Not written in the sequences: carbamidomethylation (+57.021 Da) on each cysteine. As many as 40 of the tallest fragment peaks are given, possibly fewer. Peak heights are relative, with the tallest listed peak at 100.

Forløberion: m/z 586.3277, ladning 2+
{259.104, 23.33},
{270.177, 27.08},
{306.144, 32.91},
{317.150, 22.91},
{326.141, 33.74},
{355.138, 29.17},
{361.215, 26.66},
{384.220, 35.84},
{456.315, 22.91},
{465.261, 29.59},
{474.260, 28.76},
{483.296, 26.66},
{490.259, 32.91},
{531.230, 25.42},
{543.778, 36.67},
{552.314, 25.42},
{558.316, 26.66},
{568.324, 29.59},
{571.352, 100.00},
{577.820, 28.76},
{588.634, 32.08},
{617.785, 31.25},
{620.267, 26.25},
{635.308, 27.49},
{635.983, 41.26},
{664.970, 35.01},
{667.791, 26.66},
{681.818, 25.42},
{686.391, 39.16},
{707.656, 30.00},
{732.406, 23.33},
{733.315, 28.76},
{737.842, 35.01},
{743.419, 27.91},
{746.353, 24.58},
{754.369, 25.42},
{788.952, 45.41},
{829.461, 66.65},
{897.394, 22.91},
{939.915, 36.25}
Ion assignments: 361.215 y3 +SVR; 571.352 y5 +PI; 829.461 y8 +SGN; 577.820 parent-17^2
Leading candidate: IGTASGNPISVR
Chance of being right: 90%
Mods: none | Chemical formula: C49H86N16O17 | Calculated mass: 1170.6357 Da | Precursor mass error: +4.4 ppm | Intensity explained: 17% | Cleavages seen: 3 of 11 | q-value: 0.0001 | Measured neutral mass: 1170.641 Da

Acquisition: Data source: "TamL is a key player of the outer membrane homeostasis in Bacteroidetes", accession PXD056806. Sample: Flavobacterium johnsoniae. Outer membrane or OMV proteins digested by FASP with trypsin; nanoLC (C18 Aurora 25 cm, 60 min gradient) on timsTOF Pro with DDA-PASEF. Sample conditions: medium: CYE medium. The sample was digested using trypsin. Tandem mass spectra were obtained on timsTOF Pro.